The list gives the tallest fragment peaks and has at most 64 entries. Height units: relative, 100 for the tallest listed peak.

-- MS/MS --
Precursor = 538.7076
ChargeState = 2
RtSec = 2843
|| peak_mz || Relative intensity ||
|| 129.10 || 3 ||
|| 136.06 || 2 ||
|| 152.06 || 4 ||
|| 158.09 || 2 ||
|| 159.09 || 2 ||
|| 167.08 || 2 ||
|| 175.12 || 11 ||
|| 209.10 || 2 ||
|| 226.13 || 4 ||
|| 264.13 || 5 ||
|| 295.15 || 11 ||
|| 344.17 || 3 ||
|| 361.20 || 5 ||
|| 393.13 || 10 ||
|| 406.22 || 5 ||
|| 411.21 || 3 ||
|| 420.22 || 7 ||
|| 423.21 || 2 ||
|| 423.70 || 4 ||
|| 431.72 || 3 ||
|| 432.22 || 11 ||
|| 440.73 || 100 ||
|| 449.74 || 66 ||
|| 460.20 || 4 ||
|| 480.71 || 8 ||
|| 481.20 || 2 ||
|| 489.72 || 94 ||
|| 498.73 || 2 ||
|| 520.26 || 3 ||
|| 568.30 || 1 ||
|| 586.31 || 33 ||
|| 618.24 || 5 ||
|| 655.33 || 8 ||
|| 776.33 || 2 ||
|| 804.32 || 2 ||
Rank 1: S(ph)RS(ph)PQWR
ID confidence: secure, 99%
Elemental formula: C39H63N15O17P2; Theoretical neutral mass: 1075.4002 Da; Precursor error: +0.5 ppm; Bonds covered: 3 of 6; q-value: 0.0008; Organism: Homo sapiens
Marked peaks:
158.09	y1-NH3
159.09	immonium W
175.12	y1
226.13	b2-H3PO4
344.17	y2-NH3
361.20	y2
393.13	b3-H3PO4
406.22	y6-H3PO4++
489.72	p-H3PO4++
568.30	y4-H2O
586.31	y4
618.24	b5-H3PO4
655.33	y5-H3PO4
804.32	b6-H3PO4

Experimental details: Source species: Homo sapiens. Sample details: strain: Nalm-6; material: leukaemia cells isolated from co-culture; health: acute lymphoblastic leukaemia; medium: RPMI 1640 with 10% FBS; extract: phosphopeptides (TiO2 enrichment). The digest was prepared with trypsin. Spectra from Q Exactive.